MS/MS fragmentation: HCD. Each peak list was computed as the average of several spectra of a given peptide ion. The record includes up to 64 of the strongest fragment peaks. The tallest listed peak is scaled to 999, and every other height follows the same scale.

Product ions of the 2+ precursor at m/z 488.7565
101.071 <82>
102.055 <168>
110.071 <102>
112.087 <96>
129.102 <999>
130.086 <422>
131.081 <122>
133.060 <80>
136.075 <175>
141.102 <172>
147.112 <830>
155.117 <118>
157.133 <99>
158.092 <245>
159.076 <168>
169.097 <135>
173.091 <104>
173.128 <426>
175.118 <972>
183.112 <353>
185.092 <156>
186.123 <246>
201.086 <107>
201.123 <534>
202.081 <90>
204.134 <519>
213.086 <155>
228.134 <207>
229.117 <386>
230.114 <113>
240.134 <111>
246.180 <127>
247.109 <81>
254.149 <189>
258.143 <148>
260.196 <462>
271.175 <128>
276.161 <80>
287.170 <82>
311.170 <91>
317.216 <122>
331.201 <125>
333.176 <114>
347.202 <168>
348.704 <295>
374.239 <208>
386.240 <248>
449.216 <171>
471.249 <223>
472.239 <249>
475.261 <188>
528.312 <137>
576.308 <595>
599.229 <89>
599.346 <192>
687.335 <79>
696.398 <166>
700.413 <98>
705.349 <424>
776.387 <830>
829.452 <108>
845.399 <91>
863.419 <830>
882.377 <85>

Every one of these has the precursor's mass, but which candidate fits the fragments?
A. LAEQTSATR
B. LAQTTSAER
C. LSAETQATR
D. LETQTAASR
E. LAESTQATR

LSAETQATR (C). The b and y ion matches total 4 for A, 2 for B, 8 for C, 4 for D and 6 for E.

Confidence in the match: 99%
Assignments:
175.118,y1
347.202,y3
475.261,y4
576.308,y5
705.349,y6
776.387,y7
863.419,y8
201.123,b2
158.092,y1-NH3
687.335,y6-H2O
183.112,b2-H2O
254.149,b3-H2O
173.128,a2
101.071,imm. Q
102.055,imm. E
112.087,imm. R-NH3